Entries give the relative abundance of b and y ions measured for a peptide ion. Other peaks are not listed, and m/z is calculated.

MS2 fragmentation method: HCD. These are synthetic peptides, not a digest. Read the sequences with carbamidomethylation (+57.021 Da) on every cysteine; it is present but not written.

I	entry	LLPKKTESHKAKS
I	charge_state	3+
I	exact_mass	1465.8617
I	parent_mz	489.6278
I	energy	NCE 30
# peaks
1015.553 = 57 "y9"; 887.458 = 26 "y8"; 677.396 = 54 "y12++"; 620.854 = 999 "y11++"; 572.328 = 72 "y10++"
508.280 = 69 "y9++"; 433.277 = 21 "y4"; 329.188 = 27 "y6++"; 305.182 = 40 "y3"; 234.145 = 35 "y2"
227.175 = 155 "b2"; 106.050 = 23 "y1"
$$$$

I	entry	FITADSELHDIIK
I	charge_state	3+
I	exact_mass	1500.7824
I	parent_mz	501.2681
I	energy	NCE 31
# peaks
1069.552 = 194 "y9"; 954.525 = 132 "y8"; 738.451 = 147 "y6"; 677.864 = 90 "y12++"; 625.367 = 167 "y5"
621.322 = 999 "y11++"; 570.798 = 157 "y10++"; 535.280 = 165 "y9++"; 488.308 = 58 "y4"; 477.766 = 113 "y8++"
373.281 = 83 "y3"; 261.160 = 183 "b2"; 260.197 = 88 "y2"; 147.113 = 327 "y1"
$$$$

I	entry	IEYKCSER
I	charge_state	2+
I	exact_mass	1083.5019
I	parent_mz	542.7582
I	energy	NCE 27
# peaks
971.425 = 104 "y7"; 910.398 = 52 "b7"; 842.383 = 649 "y6"; 694.323 = 44 "b5"; 679.319 = 205 "y5"
551.224 = 421 "y4"; 486.216 = 321 "y7++"; 421.695 = 999 "y6++"; 406.197 = 30 "b3"; 391.194 = 54 "y3"
340.163 = 52 "y5++"; 243.134 = 338 "b2"; 175.119 = 159 "y1"
$$$$

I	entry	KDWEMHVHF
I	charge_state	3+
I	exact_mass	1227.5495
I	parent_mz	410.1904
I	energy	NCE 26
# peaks
926.419 = 115 "b7"; 827.350 = 20 "b6"; 799.356 = 159 "y6"; 690.292 = 48 "b5"; 670.313 = 162 "y5"
559.251 = 187 "b4"; 550.735 = 999 "y8++"; 539.273 = 273 "y4"; 532.243 = 343 "b8++"; 493.221 = 310 "y7++"
463.713 = 30 "b7++"; 430.208 = 26 "b3"; 414.179 = 90 "b6++"; 402.214 = 231 "y3"; 400.181 = 81 "y6++"
335.660 = 466 "y5++"; 303.145 = 223 "y2"; 270.140 = 187 "y4++"; 244.129 = 48 "b2"; 166.086 = 512 "y1"
$$$$

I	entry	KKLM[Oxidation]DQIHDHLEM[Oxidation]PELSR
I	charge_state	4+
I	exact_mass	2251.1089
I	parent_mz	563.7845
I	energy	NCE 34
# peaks
826.400 = 57 "b13++"; 752.882 = 193 "b12++"; 748.366 = 78 "y6"; 690.322 = 90 "y11++"; 688.361 = 138 "b11++"
631.819 = 319 "b10++"; 601.330 = 999 "y5"; 563.290 = 287 "b9++"; 551.269 = 120 "b13+++"; 504.278 = 199 "y4"
502.257 = 216 "b12+++"; 459.243 = 36 "b11+++"; 421.549 = 52 "b10+++"; 375.235 = 340 "y3"; 374.687 = 50 "y6++"
370.281 = 38 "b3"; 301.169 = 278 "y5++"; 262.151 = 79 "y2"; 257.197 = 48 "b2"; 175.119 = 223 "y1"
129.102 = 696 "b2++"
$$$$

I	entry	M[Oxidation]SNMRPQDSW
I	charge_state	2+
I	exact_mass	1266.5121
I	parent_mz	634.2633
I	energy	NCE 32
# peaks
1120.484 = 392 "y9"; 1063.430 = 345 "b9"; 1033.452 = 652 "y8"; 976.398 = 465 "b8"; 919.409 = 478 "y7"
861.371 = 196 "b7"; 788.369 = 401 "y6"; 733.312 = 43 "b6"; 636.259 = 424 "b5"; 632.267 = 315 "y5"
535.215 = 22 "y4"; 532.218 = 48 "b9++"; 488.702 = 107 "b8++"; 431.189 = 25 "b7++"; 407.156 = 19 "y3"
349.118 = 196 "b3"; 292.129 = 474 "y2"; 235.075 = 440 "b2"; 205.097 = 999 "y1"
$$$$